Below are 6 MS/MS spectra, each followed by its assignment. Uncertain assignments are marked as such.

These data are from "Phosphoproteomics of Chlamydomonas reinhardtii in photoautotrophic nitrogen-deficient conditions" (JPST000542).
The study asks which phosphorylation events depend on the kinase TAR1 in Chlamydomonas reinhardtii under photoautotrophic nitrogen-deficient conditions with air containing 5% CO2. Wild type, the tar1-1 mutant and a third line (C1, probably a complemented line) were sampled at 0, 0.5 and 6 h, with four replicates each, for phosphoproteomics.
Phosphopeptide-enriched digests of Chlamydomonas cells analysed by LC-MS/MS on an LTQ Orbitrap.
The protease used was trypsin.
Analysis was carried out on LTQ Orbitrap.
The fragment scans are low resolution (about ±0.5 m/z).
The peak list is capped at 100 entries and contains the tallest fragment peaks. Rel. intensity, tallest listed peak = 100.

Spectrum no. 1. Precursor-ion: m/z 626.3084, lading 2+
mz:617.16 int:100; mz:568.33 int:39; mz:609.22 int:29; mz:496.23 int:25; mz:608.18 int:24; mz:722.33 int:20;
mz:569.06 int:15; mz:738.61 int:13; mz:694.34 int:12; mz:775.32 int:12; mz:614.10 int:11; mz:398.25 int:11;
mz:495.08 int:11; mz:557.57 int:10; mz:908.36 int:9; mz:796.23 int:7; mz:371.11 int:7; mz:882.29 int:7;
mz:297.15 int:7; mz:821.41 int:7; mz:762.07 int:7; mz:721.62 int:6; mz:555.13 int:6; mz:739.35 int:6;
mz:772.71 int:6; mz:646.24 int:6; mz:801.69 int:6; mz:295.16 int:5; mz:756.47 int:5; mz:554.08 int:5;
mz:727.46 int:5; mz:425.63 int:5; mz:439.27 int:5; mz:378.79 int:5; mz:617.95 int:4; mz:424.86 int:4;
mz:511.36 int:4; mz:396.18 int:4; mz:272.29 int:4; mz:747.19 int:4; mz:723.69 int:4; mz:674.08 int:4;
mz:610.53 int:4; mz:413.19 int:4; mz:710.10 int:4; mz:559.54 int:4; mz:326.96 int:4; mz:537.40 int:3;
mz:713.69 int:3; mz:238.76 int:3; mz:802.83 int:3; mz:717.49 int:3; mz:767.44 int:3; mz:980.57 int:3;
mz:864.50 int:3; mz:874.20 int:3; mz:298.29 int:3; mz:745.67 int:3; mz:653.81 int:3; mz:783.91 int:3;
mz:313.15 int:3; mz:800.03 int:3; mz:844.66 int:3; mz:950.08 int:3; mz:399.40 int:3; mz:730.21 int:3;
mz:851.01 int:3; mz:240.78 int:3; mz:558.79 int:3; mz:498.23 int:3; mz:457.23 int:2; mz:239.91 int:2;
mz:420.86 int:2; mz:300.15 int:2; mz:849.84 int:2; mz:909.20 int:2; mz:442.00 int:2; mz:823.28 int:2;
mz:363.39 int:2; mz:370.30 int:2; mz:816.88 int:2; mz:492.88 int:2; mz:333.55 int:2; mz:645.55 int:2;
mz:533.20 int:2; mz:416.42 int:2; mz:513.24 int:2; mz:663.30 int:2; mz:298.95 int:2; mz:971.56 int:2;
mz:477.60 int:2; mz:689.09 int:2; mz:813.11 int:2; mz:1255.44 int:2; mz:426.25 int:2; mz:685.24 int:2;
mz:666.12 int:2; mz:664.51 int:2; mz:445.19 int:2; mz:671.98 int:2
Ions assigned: {"y2 +PR": 272.29, "y3 +S(ph)": 439.27, "y4 +G": 496.23, "y5 +L": 609.22, "y6 +L": 722.33, "y7 +V": 821.41, "y8 +S": 908.36, "b8": 756.47, "y4-H3PO4": 398.25, "y5-H3PO4": 511.36, "b5-H2O": 413.19, "b8-NH3": 739.35, "p-H2O++": 617.16, "y4-H3PO4 isotope": 399.40, "y8 isotope": 909.20}
Call: QSGASVLLGS(ph)PR
Match confidence: 99%

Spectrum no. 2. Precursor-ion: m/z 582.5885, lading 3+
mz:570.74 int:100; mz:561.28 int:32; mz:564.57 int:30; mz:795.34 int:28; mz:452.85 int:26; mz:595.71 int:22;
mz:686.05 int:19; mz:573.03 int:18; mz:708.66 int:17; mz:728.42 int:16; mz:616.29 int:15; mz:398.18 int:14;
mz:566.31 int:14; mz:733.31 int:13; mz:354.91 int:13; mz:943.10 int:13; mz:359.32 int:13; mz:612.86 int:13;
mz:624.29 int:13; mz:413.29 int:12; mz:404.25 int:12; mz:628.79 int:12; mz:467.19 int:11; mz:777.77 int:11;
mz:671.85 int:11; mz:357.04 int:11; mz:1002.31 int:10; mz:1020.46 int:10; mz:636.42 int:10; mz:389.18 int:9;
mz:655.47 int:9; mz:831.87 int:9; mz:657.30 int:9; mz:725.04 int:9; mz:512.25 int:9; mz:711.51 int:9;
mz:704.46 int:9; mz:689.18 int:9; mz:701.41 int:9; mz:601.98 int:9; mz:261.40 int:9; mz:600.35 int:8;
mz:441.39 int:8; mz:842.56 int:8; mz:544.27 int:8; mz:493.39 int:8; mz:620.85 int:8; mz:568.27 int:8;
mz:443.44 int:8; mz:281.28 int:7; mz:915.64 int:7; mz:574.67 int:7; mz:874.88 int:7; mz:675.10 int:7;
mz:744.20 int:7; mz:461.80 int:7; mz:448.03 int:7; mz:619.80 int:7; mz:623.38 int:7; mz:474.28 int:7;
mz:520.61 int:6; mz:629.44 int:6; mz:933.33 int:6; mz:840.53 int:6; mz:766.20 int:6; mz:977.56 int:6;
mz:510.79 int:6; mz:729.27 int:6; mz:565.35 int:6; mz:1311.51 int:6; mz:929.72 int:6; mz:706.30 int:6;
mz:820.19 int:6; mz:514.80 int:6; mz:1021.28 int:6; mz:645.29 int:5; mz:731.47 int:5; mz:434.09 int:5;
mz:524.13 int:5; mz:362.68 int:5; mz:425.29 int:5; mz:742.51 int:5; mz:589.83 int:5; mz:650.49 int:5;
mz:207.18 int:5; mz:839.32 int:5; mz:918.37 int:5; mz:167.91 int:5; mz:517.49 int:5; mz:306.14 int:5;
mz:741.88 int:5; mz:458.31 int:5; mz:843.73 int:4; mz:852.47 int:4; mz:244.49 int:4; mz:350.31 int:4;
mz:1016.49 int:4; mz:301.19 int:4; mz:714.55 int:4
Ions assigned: {"y3 +ALR": 359.32, "y4 +D": 474.28, "y5 +S": 561.28, "y6++ +F": 354.91, "y7 +S": 795.34, "y7++": 398.18, "y11++": 595.71, "y13-H3PO4++": 711.51, "b6-H2O": 733.31, "b8-H2O": 933.33, "b8-H2O++": 467.19, "b9-H2O": 1020.46, "b12-H3PO4++": 645.29, "b9-H2O isotope": 1021.28}
Call: EPS(ph)YGHSLSFSDALR
Match confidence: 80%
Could also be: EPSY(ph)GHSLSFSDALR, probability 15%

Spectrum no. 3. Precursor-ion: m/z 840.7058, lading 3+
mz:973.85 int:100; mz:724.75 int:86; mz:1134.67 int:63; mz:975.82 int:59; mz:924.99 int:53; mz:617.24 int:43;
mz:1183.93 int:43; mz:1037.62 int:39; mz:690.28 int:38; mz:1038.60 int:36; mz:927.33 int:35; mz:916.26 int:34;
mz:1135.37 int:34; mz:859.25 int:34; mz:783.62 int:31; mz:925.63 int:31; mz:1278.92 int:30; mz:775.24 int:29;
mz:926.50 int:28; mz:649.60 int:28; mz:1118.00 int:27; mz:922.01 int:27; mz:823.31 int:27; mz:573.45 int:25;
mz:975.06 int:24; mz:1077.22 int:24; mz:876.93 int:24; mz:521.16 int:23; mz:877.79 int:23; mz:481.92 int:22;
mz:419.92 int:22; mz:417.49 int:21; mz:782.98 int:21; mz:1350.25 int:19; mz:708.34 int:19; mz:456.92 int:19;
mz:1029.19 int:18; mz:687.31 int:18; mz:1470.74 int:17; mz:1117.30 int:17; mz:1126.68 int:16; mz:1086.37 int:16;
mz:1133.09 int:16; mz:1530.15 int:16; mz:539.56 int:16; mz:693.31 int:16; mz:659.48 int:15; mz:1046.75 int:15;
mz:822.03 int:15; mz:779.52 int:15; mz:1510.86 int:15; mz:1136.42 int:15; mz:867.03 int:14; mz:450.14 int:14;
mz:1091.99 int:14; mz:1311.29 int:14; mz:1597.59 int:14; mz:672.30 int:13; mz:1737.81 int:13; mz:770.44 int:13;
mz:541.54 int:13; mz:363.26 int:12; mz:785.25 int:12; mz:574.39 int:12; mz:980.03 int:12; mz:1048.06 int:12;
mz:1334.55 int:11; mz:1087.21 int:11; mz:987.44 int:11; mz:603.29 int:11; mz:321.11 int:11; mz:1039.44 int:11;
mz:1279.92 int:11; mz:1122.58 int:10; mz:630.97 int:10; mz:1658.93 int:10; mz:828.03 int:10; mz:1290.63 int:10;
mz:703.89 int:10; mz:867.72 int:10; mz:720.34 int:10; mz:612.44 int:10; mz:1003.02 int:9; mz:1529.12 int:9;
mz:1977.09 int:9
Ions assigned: {"y3 +IRE": 417.49, "y5 +GE": 603.29, "y6 +S(ph)": 770.44, "y15++": 876.93, "y16++ +P": 925.63, "y17++ +P": 973.85, "y19+++ +PQ": 724.75, "y20++ +P": 1135.37, "y21++ +P": 1183.93, "y22+++ +P": 822.03, "y6-H3PO4": 672.30, "b17-H2O++": 867.03, "y16+++ or y17-H3PO4+++": 617.24, "y14-H3PO4++ or y13++": 779.52, "y19-H3PO4++ or y18++": 1037.62, "y19++ or y20-H3PO4++": 1086.37}
Call: GPPPPQPPPPAEDSDRDS(ph)GEIRE
Match confidence: 75%
Could also be: GPPPPQPPPPAEDS(ph)DRDSGEIRE, probability 20%

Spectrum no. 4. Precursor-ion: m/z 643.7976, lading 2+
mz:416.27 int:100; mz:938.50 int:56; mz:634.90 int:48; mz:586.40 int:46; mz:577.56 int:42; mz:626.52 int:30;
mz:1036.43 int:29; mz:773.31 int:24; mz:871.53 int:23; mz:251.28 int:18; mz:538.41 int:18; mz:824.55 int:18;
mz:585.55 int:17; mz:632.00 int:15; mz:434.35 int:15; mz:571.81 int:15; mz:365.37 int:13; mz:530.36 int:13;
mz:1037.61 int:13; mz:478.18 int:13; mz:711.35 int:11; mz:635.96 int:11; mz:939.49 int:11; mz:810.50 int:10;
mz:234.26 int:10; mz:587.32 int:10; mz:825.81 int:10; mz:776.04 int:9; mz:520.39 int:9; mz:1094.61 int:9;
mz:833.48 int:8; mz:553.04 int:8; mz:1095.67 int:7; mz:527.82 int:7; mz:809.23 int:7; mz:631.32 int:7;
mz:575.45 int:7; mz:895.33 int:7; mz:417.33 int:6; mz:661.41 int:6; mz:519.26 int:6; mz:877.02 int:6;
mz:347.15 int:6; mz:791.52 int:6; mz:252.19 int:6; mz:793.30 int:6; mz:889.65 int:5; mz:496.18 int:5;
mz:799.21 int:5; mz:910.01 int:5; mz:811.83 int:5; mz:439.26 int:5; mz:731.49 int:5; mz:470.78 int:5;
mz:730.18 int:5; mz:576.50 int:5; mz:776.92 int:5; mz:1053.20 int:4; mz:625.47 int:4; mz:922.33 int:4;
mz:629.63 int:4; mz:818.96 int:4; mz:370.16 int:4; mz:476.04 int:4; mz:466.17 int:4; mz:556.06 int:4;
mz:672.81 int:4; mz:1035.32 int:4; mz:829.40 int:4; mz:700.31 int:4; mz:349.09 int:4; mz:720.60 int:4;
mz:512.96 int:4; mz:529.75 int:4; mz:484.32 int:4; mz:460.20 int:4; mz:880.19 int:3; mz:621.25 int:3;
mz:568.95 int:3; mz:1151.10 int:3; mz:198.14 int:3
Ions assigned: {"y4": 416.27, "y9": 1036.43, "b2 +LH": 251.28, "b3 +N": 365.37, "b4 +L": 478.18, "b7 +S(ph)PE": 871.53, "y6-NH3": 625.47, "y7-H3PO4": 711.35, "y7-H2O": 791.52, "y8-H3PO4": 824.55, "y9-H3PO4": 938.50, "y10-H3PO4++": 538.41, "b3-H2O": 347.15, "b4-H2O": 460.20, "b7-H3PO4": 773.31, "b10-H2O": 1094.61, "p-H2O++": 634.90, "y4 isotope": 417.33, "y9-H3PO4 isotope": 939.49, "y9 isotope": 1037.61}
Call: LHNLS(ph)PEPGSR
Match confidence: 98%

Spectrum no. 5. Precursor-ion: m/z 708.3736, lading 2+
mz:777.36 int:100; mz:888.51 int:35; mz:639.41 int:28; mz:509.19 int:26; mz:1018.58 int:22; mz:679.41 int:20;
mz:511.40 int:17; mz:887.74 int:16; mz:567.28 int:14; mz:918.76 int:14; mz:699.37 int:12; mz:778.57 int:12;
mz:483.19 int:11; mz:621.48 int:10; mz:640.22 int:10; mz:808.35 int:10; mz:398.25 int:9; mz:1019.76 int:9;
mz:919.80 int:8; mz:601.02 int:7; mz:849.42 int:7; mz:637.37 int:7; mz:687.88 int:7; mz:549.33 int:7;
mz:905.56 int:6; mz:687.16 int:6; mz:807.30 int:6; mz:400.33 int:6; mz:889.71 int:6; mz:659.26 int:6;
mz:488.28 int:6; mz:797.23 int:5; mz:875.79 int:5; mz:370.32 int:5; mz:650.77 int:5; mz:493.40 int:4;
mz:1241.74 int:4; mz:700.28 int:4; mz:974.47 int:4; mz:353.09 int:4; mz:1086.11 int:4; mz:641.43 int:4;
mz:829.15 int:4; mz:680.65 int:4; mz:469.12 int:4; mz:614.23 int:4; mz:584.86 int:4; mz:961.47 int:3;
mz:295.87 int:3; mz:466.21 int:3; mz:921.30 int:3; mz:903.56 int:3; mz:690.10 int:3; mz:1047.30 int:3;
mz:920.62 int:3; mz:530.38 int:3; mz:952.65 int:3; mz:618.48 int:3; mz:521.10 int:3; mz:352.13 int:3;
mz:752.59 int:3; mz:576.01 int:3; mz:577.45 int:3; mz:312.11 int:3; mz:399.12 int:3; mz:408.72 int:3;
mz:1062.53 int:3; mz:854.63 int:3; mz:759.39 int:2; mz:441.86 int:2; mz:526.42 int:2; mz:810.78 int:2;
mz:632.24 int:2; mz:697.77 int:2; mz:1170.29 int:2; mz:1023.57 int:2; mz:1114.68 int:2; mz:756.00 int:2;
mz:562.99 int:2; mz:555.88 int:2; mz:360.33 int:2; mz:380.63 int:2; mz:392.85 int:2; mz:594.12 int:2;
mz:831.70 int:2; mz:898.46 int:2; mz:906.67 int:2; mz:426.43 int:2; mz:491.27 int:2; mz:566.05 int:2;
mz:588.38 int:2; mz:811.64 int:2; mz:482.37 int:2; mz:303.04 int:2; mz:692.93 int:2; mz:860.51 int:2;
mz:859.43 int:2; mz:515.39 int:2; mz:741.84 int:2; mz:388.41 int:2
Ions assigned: {"y3 +PQR": 400.33, "y4 +S(ph)": 567.28, "y6 +PL": 777.36, "y8 +LQ": 1018.58, "b5": 398.25, "b6 +L": 511.40, "b7 +Q": 639.41, "b12": 1241.74, "y6-H3PO4": 679.41, "y6-H2O": 759.39, "y7-NH3": 888.51, "b6-H2O": 493.40, "b7-H2O": 621.48, "a5": 370.32, "p-H2O++": 699.37, "b5 isotope": 399.12, "b7 isotope": 640.22, "y8 isotope": 1019.76}
Call: GLGGLLQPLS(ph)PQR
Match confidence: 99%

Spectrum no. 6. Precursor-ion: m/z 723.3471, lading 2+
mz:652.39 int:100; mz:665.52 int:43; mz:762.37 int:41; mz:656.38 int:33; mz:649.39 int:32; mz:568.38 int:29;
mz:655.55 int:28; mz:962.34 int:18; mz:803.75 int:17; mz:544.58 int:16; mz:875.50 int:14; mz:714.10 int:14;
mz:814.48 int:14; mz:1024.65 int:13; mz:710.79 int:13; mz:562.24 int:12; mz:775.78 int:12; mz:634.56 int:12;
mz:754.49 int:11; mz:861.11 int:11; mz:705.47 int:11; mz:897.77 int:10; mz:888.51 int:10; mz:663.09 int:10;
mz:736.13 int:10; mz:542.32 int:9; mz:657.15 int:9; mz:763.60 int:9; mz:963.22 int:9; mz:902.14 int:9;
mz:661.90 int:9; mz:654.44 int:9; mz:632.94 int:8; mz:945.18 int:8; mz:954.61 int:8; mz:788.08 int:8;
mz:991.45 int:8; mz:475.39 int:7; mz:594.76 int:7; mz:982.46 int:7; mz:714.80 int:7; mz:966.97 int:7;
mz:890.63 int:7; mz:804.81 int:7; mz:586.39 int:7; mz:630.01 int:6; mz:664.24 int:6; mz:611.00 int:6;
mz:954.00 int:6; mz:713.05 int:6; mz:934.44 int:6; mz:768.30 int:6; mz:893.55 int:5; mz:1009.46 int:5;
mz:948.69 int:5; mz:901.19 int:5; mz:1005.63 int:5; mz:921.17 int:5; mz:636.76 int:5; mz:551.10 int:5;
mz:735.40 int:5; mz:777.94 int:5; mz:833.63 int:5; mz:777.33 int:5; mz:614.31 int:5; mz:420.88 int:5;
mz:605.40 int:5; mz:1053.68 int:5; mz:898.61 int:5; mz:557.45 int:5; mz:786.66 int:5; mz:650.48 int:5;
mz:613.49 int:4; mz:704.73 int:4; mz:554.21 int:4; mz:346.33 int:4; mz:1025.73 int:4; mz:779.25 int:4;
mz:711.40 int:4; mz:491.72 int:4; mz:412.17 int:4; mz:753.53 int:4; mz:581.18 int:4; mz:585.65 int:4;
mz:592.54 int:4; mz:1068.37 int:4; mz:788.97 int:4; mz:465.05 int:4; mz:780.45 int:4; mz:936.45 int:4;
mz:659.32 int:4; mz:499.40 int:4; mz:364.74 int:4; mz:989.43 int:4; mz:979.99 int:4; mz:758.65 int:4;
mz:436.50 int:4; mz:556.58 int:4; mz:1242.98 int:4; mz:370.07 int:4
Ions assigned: {"y5": 475.39, "y6 +S": 562.24, "y7 +S": 649.39, "y8 +L": 762.37, "y9 +L": 875.50, "y10 +N": 989.43, "y13++ +SST": 632.94, "b5-NH3": 554.21, "b6-H3PO4": 586.39, "b7-H2O": 779.25, "y7 isotope": 650.48}
Call: T(ph)SSTNLLSSSLGAK
Match confidence: 50%
Could also be: TS(ph)STNLLSSSLGAK, probability 30%; TSS(ph)TNLLSSSLGAK, probability 10%; TSST(ph)NLLSSSLGAK, probability 5%